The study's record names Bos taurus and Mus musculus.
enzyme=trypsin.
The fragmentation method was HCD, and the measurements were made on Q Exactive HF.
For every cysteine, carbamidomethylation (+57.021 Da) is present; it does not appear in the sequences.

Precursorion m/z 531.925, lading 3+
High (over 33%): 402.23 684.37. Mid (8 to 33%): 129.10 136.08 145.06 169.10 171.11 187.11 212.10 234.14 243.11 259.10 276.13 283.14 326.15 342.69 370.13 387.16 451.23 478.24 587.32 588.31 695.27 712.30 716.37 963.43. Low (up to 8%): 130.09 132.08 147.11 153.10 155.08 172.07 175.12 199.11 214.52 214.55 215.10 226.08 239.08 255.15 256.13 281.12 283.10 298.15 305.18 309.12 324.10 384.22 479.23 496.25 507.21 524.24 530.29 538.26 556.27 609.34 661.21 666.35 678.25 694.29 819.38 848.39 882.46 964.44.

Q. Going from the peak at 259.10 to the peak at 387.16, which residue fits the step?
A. The interval measures 128.06 and matches glutamine (Q), residue mass 128.06.

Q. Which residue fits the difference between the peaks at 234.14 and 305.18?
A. Taking the difference yields 71.04, in agreement with alanine (A), residue mass 71.04.

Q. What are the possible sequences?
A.
1. SGNQPGGNPTPGGAPASK	99%

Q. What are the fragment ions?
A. y1-H2O+ (129.10); y1-NH3+ (130.09); b2+ (145.06); y1+ (147.11); int(PG) (155.08); int(AP) (169.10); int(PT-CO) (171.11); int(GN) (172.07); int(PT) (199.11); int(NP) (212.10); y2+ (234.14); int(NQ) (243.11); int(TPG) (256.13); b3+ (259.10); int(QPG) (283.14); y3+ (305.18); int(PGGN) (326.15); y8++ (342.69); b4-NH3+ (370.13); y4-H2O+ (384.22); b4+ (387.16); y4+ (402.23); int(PGGAPA) (451.23); int(PGGNPT) (524.24); y6+ (530.29); y7+ (587.32); y8-H2O+ (666.35); y8+ (684.37); b8-H2O+ (694.29); b8-NH3+ (695.27); b8+ (712.30); y10+ (882.46)

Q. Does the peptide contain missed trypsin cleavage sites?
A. No.